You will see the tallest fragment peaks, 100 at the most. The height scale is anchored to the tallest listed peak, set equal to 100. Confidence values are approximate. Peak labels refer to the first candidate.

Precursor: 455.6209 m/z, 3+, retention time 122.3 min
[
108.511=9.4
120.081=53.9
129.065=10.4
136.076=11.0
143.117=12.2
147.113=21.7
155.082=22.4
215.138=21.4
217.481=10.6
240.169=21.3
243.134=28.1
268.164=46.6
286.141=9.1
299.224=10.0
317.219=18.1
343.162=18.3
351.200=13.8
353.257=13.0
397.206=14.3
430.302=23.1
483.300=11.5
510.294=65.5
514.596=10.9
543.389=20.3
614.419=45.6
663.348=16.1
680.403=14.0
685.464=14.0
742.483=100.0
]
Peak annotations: y1 = 147.113; y3 = 317.219; y4 = 430.302; y5 = 543.389; y6 = 614.419; y7 = 685.464; y8 = 742.483; b2 = 243.134; b4 = 397.206; b5 = 510.294; b7 = 680.403; a2 = 215.138; GA internal = 129.065; PG internal = 155.082; PGL internal = 268.164
ID: IEPGLIGAALLGLK - high, 99%
Precursor error: -2.2 ppm; Bond coverage: 10 of 13; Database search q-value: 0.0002; Precursor neutral mass: 1363.841 Da; Order not shown by the fragments: I1-E2, P3-G4, G12-L13

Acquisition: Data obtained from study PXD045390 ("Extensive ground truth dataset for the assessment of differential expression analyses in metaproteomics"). Digestion was done with trypsin. Acquisition details: instrument Orbitrap Exploris 480, fragmentation HCD.